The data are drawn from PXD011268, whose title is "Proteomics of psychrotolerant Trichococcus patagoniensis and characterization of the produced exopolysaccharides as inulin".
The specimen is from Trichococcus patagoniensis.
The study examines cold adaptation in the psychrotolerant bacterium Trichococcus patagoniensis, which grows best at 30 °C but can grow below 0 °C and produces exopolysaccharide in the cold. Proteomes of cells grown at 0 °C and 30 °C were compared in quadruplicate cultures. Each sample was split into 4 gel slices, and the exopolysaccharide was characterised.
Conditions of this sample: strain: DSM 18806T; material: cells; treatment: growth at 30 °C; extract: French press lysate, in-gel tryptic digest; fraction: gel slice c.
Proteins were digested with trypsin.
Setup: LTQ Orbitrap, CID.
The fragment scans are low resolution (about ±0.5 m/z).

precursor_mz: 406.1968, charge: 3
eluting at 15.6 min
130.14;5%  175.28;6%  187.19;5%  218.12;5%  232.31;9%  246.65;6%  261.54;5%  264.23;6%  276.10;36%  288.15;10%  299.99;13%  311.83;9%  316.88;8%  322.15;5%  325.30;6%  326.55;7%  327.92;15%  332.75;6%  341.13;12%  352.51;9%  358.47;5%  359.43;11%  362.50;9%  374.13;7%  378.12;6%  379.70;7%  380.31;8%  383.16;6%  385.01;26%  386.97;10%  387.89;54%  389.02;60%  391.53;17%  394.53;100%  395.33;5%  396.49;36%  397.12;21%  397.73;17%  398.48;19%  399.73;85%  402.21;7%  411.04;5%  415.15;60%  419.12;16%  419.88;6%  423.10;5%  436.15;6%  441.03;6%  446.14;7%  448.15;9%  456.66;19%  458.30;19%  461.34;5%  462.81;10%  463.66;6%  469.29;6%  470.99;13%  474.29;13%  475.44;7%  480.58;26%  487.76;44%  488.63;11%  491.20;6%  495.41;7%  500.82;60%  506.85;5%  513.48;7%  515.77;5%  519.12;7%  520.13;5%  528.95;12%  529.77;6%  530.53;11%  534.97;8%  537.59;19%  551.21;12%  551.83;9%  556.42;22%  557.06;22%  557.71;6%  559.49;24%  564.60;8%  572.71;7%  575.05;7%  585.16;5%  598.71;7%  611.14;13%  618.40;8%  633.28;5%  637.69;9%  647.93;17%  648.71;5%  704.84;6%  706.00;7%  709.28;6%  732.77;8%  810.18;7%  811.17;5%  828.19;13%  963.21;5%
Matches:
- AANMPNDNITR 0.99
Modified residues: none | Precursor mass error: +1.6 ppm | Bonds covered: 6 of 10 | Neutral mass: 1215.569 Da | Stretches of unproven order: P5-N6, D7-N8, T10-R11
Fragment annotation:
276.10 → y2
299.99 → b6²⁺
387.89 → b4
389.02 → y3
415.15 → y7²⁺
470.99 → b9²⁺
480.58 → y8²⁺
537.59 → y9²⁺
828.19 → b8